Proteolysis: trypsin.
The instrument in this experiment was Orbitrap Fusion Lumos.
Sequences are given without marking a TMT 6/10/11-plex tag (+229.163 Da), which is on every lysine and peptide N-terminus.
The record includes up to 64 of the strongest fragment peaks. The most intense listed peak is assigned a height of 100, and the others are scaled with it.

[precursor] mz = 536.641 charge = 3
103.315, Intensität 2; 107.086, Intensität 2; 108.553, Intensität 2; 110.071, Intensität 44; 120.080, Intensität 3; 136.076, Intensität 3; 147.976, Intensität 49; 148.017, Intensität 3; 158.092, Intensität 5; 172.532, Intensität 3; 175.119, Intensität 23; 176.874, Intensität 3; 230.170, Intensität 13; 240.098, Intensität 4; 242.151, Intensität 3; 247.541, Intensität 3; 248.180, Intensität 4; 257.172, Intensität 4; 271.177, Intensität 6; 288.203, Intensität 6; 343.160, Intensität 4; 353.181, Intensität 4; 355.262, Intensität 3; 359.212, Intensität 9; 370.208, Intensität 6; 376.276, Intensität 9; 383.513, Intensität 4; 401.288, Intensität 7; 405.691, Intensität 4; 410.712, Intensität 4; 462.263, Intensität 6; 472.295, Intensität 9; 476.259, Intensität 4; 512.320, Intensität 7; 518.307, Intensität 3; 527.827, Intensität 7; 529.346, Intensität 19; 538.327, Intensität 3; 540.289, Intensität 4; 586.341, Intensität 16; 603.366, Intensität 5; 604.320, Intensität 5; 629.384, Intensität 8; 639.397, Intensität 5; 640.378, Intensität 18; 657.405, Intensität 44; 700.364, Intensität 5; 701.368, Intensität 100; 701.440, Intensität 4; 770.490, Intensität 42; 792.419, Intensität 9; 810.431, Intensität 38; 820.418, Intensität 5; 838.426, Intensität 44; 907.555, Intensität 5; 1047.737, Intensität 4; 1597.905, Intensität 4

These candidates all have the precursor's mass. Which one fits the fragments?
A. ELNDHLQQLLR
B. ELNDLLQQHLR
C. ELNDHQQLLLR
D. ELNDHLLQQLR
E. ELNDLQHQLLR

The answer is A, ELNDHLQQLLR.

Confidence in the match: near certain
Interpreted peaks:
110.071: immonium H
158.092: y1-NH3
175.119: y1
230.170: intact tag
242.151: internal LQ
271.177: y2-NH3
288.203: y2
343.160: internal LND
359.212: b1
370.208: internal LQQ
401.288: y3
410.712: b5-H2O++
472.295: b2
476.259: b6++
512.320: y4-NH3
529.346: y4
540.289: b7++
586.341: b3
604.320: b8++
640.378: y5-NH3
657.405: y5
701.368: b4
770.490: y6
810.431: a5
820.418: b5-H2O
838.426: b5
907.555: y7